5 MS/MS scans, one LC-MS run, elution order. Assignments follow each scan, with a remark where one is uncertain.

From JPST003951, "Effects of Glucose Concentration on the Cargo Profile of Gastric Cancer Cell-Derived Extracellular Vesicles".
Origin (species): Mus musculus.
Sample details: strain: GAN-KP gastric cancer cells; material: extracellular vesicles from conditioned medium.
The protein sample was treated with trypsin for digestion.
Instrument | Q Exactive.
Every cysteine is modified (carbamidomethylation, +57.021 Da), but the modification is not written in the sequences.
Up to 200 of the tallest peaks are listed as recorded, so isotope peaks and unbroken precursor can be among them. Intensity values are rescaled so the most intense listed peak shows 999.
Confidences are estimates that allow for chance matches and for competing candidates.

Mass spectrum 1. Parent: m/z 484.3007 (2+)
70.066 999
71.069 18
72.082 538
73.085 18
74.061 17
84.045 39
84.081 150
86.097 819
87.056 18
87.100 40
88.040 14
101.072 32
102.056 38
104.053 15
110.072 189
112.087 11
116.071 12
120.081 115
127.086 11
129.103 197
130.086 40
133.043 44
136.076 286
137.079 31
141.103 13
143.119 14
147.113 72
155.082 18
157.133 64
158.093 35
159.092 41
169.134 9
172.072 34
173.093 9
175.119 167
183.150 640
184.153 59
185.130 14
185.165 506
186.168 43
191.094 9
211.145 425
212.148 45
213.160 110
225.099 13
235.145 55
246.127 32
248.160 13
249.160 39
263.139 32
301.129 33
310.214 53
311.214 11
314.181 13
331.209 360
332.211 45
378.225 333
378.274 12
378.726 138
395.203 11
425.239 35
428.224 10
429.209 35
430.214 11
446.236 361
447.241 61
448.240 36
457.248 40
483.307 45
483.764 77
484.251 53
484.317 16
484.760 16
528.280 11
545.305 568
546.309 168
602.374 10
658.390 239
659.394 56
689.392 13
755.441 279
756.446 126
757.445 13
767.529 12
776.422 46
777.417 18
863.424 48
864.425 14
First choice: VLPRGGRGR
Match probability: 0.75
Other candidates: none in contention
Peaks accounted for: 70.07: immonium P; 71.07: immonium P iso1; 72.08: immonium V; 73.09: immonium V iso1; 86.10: immonium L/I; 87.10: immonium L/I iso1; 112.09: immonium R-NH3; 158.09: y1-NH3+; 175.12: y1+; 183.15: int LP-CO; 184.15: int LP-CO iso1; 185.17: a2+; 186.17: a2+ iso1; 211.15: int LP; 212.15: int LP iso1; 213.16: b2+; 310.21: b3+; 378.23: y7++; 378.73: y7++ iso1; 658.39: y6+; 659.39: y6+ iso1; 755.44: y7+; 756.45: y7+ iso1; 757.45: y7+ iso2

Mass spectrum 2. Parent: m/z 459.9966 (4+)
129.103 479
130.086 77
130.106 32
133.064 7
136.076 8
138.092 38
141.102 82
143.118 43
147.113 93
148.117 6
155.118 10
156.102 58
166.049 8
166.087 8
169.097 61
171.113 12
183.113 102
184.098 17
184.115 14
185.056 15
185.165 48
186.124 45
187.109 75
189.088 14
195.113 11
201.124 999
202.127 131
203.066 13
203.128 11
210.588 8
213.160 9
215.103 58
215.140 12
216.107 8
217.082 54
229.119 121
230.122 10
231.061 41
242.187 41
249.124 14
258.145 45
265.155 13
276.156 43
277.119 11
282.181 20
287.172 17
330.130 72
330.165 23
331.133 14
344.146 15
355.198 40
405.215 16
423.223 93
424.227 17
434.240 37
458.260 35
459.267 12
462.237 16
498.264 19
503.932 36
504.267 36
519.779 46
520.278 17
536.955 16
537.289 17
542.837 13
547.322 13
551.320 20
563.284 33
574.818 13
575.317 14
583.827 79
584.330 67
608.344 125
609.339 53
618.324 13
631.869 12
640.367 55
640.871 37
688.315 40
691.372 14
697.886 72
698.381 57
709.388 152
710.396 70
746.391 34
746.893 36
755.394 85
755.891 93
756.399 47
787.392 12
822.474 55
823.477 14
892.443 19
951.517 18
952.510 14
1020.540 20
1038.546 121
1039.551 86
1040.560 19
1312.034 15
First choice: DLVDDLKSELTGKFEK
Match probability: 0.99
Other candidates: none in contention
Chemical formula: C81H133N19O29
Theoretical neutral mass: 1835.9517 Da
Precursor mass error: +3.1 ppm
Cleavages seen: 14 of 15
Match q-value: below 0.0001
Peaks accounted for: 129.10: y1-H2O+; 130.09: y1-NH3+; 130.11: y1-H2O+ iso1; 147.11: y1+; 148.12: y1+ iso1; 185.17: int LV-CO; 186.12: int GK; 187.11: int VD-CO; 189.09: int SE-CO; 201.12: a2+; 202.13: a2+ iso1; 203.07: int DD-CO; 213.16: int LV; 215.10: int VD; 215.14: int LT; 216.11: int VD iso1; 217.08: int SE; 229.12: b2+; 230.12: b2+ iso1; 231.06: int DD; 242.19: int LK; 249.12: int FE-CO; 258.15: y2-H2O+; 276.16: y2+; 277.12: int FE; 287.17: int TGK; 330.13: int VDD; 330.17: int SEL; 331.13: int VDD iso1; 344.15: int DDL; 355.20: y6++; 405.22: y3-H2O+; 423.22: y3+; 424.23: y3+ iso1; 434.24: int TGKF; 458.26: int LKSE; 459.27: int LKSE iso1; 462.24: int GKFE; 503.93: y13+++; 504.27: y13+++ iso1; 519.78: y9++; 520.28: y9++ iso1; 536.96: y14+++; 537.29: y14+++ iso1; 551.32: y4+; 574.82: y10-H2O++; 575.32: y10-NH3++; 583.83: y10++; 584.33: y10++ iso1; 608.34: y5+; 640.37: y11++; 640.87: y11++ iso1; 691.37: y6-H2O+; 697.89: y12++; 698.38: y12++ iso1; 709.39: y6+; 710.40: y6+ iso1; 746.39: y13-H2O++; 746.89: y13-H2O++ iso1; 755.39: y13++; 755.89: y13++ iso1; 756.40: y13++ iso2; 822.47: y7+; 823.48: y7+ iso1; 951.52: y8+; 1020.54: y9-H2O+; 1038.55: y9+; 1039.55: y9+ iso1; 1040.56: y9+ iso2

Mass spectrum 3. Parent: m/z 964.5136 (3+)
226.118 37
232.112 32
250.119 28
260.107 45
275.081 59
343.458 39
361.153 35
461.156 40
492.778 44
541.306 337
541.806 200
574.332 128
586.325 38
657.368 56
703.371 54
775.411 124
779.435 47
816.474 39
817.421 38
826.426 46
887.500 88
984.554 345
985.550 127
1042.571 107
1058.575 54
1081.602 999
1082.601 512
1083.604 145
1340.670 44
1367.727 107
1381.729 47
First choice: QMTPVKGEPLGVICNWPPALESALQR
Match probability: 0.90
Other candidates: none in contention
Chemical formula: C128H207N35O37S2
Theoretical neutral mass: 2890.4834 Da
Precursor mass error: +12.3 ppm
Cleavages seen: 9 of 25
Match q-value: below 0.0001
Peaks accounted for: 232.11: a2+; 260.11: b2+; 275.08: int CN; 361.15: b3+; 492.78: y9++; 541.31: y10++; 541.81: y10++ iso1; 574.33: y5+; 703.37: y6+; 816.47: y7+; 887.50: y8+; 984.55: y9+; 985.55: y9+ iso1; 1081.60: y10+; 1082.60: y10+ iso1; 1083.60: y10+ iso2; 1381.73: y12+

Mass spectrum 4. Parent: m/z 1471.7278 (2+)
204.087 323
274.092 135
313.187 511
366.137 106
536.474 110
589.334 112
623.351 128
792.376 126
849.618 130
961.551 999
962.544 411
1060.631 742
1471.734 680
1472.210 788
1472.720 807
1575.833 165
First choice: AQLYIDCDKMESAELDVPIQSIFTR
Match probability: 0.90
Other candidates: none in contention
Chemical formula: C128H204N32O43S2
Theoretical neutral mass: 2941.4201 Da
Precursor mass error: +7.1 ppm
Cleavages seen: 6 of 24
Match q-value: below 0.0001
Peaks accounted for: 313.19: b3+; 589.33: b5+; 623.35: y5+; 961.55: y8+; 1060.63: y9+; 1575.83: y14+

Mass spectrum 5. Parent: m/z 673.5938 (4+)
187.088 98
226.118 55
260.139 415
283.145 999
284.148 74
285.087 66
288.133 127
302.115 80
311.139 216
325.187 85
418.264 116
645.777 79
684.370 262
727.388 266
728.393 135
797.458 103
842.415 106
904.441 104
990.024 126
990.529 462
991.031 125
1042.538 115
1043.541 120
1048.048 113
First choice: YFTWDPTRFPQPLNMLEHLASK
Match probability: 0.90
Other candidates: none in contention
Chemical formula: C126H183N31O33S
Theoretical neutral mass: 2690.3315 Da
Precursor mass error: +5.4 ppm
Cleavages seen: 6 of 21
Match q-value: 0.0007
Peaks accounted for: 226.12: int PQ; 260.14: int TW-CO; 283.15: a2+; 284.15: a2+ iso1; 288.13: int TW; 302.12: int WD; 311.14: b2+; 325.19: int PLN; 418.26: y4+; 684.37: y6+; 727.39: int PTRFPQ; 728.39: int PTRFPQ iso1; 797.46: y7+; 990.02: y17++; 1042.54: y9+; 1043.54: y9+ iso1